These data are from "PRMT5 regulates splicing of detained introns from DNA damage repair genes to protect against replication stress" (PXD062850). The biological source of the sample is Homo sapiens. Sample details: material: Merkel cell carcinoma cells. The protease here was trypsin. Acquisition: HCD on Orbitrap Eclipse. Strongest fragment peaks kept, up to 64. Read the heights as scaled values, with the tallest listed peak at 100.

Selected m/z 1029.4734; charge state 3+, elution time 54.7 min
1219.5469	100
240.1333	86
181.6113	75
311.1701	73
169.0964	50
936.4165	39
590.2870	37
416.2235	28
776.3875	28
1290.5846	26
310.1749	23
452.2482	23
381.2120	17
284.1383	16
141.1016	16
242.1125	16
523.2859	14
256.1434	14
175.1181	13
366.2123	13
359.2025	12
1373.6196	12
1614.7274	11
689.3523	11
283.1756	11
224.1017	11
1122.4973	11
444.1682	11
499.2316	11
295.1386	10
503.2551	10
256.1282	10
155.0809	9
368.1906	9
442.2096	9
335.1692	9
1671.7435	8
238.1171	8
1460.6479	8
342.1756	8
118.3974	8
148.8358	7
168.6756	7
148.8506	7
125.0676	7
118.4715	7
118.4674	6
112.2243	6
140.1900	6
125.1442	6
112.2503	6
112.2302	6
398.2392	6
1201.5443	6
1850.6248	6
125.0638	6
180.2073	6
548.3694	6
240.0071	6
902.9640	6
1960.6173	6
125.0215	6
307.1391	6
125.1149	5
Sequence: [+42.0106]-AVPAAAMGPSALGQSGPGSM[+15.9949]APWC[+57.0215]SVSSGPSR - 45%; [+42.0106]-AVPAAAM[+15.9949]GPSALGQSGPGSMAPWC[+57.0215]SVSSGPSR - 40%
Same sequence; the site is what is uncertain.
Organism: Homo sapiens; Neutral mass: 3085.398 Da
Identified fragments for the leading candidate:
m/z 175.1181: y1+
m/z 224.1017: internal GPS-H2O
m/z 238.1171: internal PSA-H2O
m/z 240.1333: internal PAA
m/z 242.1125: internal GPS
m/z 256.1282: internal PSA
m/z 310.1749: b3+
m/z 311.1701: internal PAAA
m/z 342.1756: y3-NH3+
m/z 359.2025: y3+
m/z 381.2120: b4+
m/z 416.2235: y4+
m/z 442.2096: internal PAAAM
m/z 444.1682: internal PWC[+57.0215]
m/z 452.2482: b5+
m/z 499.2316: internal PAAAMG
m/z 503.2551: y5+
m/z 523.2859: b6+
m/z 590.2870: y6+
m/z 689.3523: y7+
m/z 776.3875: y8+
m/z 936.4165: y9+
m/z 1122.4973: y10+
m/z 1201.5443: y11-H2O+
m/z 1219.5469: y11+
m/z 1290.5846: y12+
m/z 1373.6196: y13-CH4SO+
m/z 1460.6479: y14-CH4SO+
m/z 1614.7274: y16-CH4SO+
m/z 1671.7435: y17-CH4SO+